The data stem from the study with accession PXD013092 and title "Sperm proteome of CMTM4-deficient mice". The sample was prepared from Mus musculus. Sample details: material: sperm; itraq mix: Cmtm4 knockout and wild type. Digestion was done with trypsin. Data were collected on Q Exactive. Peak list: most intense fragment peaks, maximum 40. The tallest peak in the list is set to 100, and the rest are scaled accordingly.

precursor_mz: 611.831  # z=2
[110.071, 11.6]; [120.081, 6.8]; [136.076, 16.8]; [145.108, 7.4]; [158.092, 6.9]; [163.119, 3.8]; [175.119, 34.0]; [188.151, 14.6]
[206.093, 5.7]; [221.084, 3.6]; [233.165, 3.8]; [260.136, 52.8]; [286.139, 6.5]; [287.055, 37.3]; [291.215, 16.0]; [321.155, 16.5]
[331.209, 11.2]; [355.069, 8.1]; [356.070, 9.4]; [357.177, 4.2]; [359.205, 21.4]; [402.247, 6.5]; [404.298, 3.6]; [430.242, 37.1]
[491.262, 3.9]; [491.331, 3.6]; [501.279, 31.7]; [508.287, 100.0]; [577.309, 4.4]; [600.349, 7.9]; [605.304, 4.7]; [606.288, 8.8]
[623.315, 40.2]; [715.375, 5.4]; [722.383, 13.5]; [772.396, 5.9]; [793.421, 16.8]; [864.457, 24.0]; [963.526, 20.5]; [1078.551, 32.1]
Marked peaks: 175.119 y1, 508.287 y4, 623.315 y5, 722.383 y6, 793.421 y7, 864.457 y8, 963.526 y9, 260.136 b1, 359.205 b2, 430.242 b3, 501.279 b4, 600.349 b5, 715.375 b6, 772.396 b7, 158.092 y1-NH3, 321.155 y2-NH3, 491.262 y4-NH3, 606.288 y5-NH3, 331.209 a2, 402.247 a3, 286.139 int. AVN(deam), 357.177 int. AAVN(deam), 136.076 immonium Y, 145.108 intact tag
Candidates:
1. (itraq4)-DVAAVN(deam)GLYR, probability 99%
Formula: C51[13C]3H87N14[15N]O17
Backbone bonds with an ion: 8 of 9
Protein match: ER membrane protein complex subunit 10 (Emc10, Q3TAS6)
Location: 100-109
Protein's organism: Mus musculus
Measured neutral mass: 1221.647 Da
Order taken from the database: L8-Y9